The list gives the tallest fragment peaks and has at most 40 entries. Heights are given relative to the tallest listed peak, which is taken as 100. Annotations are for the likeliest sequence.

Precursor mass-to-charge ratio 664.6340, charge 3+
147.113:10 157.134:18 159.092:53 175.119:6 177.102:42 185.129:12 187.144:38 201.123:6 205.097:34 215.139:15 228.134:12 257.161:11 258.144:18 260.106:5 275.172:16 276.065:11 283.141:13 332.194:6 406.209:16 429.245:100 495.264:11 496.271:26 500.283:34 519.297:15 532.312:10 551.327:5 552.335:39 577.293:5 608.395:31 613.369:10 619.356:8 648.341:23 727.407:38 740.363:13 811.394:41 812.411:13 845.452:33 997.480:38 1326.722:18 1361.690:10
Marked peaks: 147.113 y1 +K; 275.172 y2 +Q; 406.209 y3 +M; 519.297 y4 +L; 648.341 y5 +E; 811.394 y6 +Y; 997.480 y7 +W; 215.139 b2 +TL; 257.161 y2-18; 258.144 y2-17; 187.144 a2; 159.092 immonium W
ID: TLDC[Carbamidomethyl]FQTEWYELMQK
Confidence: 99%
Mods: carbamidomethylation on C4
Formula: C89H130N20O28S2
Theoretical neutral mass: 1990.8805 Da
Share of listed intensity explained: 34%
Species: Nematostella vectensis
Measured neutral mass: 1990.880 Da
Residues whose order the peaks leave open: T1-L2, D3-E8

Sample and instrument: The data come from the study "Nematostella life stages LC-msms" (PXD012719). The sample was taken from Nematostella vectensis. Digestion was done with trypsin. Tandem mass spectra were obtained on Q Exactive. Fragment m/z values are singly charged equivalents where a charge could be assigned, and as recorded otherwise.